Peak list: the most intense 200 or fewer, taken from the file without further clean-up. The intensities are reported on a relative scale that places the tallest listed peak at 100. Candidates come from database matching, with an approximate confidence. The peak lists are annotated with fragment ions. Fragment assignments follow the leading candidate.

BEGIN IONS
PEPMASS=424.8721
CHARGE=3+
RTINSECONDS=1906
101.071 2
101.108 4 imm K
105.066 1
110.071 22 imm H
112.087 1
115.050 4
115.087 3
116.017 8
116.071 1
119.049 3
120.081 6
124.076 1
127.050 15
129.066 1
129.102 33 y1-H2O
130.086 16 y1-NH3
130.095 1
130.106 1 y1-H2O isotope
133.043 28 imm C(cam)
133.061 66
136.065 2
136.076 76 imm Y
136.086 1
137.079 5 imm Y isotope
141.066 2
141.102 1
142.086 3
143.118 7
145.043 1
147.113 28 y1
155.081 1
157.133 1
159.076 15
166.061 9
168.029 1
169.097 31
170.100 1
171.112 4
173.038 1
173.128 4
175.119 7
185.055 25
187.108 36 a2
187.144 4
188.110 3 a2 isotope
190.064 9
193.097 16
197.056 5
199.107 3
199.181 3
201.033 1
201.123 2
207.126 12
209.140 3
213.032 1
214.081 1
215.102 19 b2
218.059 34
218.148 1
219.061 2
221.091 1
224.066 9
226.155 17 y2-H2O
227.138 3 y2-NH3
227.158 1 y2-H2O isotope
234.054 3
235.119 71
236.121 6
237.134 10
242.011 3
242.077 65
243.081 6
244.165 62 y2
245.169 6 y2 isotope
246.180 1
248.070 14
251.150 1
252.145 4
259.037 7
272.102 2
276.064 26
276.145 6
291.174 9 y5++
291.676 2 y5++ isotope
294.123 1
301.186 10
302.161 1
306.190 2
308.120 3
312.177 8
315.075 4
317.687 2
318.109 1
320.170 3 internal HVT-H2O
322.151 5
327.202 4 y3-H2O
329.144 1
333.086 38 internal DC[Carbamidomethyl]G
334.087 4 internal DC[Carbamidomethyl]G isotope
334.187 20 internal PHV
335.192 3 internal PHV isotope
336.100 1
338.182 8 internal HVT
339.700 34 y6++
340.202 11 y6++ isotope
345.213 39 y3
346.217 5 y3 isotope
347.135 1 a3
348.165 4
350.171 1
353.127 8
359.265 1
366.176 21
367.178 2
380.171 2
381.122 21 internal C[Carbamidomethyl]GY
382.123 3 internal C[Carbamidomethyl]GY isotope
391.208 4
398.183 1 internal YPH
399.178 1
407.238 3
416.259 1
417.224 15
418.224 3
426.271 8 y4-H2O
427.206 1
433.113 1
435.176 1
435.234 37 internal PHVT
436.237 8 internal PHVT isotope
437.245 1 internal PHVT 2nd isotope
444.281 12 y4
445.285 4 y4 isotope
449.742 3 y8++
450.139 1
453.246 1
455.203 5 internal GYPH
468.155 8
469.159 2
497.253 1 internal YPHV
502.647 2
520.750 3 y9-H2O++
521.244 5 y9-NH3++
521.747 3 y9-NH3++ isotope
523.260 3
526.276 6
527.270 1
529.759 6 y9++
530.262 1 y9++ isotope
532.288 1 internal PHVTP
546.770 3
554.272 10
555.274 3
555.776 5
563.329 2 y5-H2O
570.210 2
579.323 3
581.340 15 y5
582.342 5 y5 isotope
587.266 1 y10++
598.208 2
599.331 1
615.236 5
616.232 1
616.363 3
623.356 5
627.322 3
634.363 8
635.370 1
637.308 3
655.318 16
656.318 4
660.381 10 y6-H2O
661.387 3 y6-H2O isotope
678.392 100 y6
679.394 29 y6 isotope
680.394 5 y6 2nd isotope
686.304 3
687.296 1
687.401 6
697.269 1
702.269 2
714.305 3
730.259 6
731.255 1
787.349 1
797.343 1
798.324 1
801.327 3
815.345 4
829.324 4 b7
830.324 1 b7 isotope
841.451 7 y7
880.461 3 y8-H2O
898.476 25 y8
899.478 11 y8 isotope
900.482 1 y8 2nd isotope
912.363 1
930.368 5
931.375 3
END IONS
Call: VDC[Carbamidomethyl]GYPHVTPK
Assignment confidence: confident
Mods: carbamidomethylation on C3
Elemental formula: C56H85N15O17S
Theoretical neutral mass: 1271.5969 Da
Precursor error: -1.9 ppm
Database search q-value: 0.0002
Protein match: Trefoil factor 3 (TFF3, Q07654)
Species: Homo sapiens
Observed mass: 1271.594 Da

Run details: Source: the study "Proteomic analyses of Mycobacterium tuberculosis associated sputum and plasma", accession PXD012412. Organisms in this study: Mycobacterium tuberculosis and Homo sapiens. Digestion was done with trypsin. Fragmentation was carried out by HCD, with Q Exactive as the instrument.